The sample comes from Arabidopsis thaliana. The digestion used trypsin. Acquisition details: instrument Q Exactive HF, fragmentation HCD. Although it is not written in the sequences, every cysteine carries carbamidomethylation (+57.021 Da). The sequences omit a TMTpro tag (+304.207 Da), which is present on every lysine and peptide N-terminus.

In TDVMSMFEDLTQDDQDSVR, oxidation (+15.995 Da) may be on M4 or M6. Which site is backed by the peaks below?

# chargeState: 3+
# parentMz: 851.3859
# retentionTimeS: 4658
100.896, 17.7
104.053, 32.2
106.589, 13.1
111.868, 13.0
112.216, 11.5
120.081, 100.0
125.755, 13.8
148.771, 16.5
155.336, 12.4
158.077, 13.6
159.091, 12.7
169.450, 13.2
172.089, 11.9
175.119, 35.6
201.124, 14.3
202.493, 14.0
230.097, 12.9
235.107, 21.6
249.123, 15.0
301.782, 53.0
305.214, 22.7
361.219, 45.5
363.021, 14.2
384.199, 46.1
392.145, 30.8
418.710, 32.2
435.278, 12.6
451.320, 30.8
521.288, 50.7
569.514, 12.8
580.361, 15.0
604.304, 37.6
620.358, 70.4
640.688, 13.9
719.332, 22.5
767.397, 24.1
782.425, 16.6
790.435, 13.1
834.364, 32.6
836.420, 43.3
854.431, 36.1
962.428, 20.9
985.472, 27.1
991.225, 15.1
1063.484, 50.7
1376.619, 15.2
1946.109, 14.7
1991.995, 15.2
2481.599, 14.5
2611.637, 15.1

Looking at b4 at 767.397 and b5 at 854.431, the match is with M4, not with M6. The site is M4: TDVM(+15.99)SMFEDLTQDDQDSVR.

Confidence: 0.99
Peak assignments:
120.081,imm. F
620.358,b3
521.288,b2
1063.484,y9
361.219,y3
836.420,b5-H2O
604.304,y5
854.431,b5
175.119,y1
834.364,y7
104.053,imm. M
392.145,internal FED
985.472,b6
767.397,b4
305.214,intact tag
719.332,y6
962.428,y8
1376.619,b9
790.435,b5-CH4SO